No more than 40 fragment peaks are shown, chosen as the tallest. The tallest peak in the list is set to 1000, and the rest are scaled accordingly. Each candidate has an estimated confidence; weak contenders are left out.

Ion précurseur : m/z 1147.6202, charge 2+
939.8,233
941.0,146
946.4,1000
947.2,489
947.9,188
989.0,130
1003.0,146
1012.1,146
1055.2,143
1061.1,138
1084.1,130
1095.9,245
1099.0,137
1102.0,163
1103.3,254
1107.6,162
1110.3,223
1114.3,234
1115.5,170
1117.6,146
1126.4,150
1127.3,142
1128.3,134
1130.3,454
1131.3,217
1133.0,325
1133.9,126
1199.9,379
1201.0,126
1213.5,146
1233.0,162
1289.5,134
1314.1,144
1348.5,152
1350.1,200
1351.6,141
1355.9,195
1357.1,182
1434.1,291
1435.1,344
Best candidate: TAVQVTNFPHPYPQLVNLQK [probable, 90%]
Mods: none; Formula: C106H164N28O29; Mass error: +1.7 ppm; Intensity explained: 17%; Bonds covered: 3 of 19; Measured neutral mass: 2293.226 Da; Order taken from the database: T1-F8, P9-H10, P11-Y12, P13-K20
Peak labels: 939.8 is y8; 1095.9 is b10; 1199.9 is y10; 1201.0 is y10 isotope; 1355.9 is b12; 1434.1 is y12

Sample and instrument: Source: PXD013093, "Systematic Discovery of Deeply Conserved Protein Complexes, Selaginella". Species sampled: Selaginella moellendorffii. Native extract in Tris/NaCl/NP40 buffer; SEC or triple-column ion exchange (PolyWax, PolyWax, PolyCAT) HPLC fractionation; SP3 or ultrafiltration buffer exchange, reduction/alkylation, trypsin digest, C18 desalting; 75 min data-dependent LC-MS/MS on Orbitrap Fusion/Lumos. Sample conditions: run type: fraction series; material: green tissue; extract: native protein extract, size exclusion chromatography; fraction: SEC fraction 20. Peptides were generated by digestion with trypsin. Acquisition instrument: Orbitrap Fusion Lumos. Fragment tolerance: 0.5 m/z.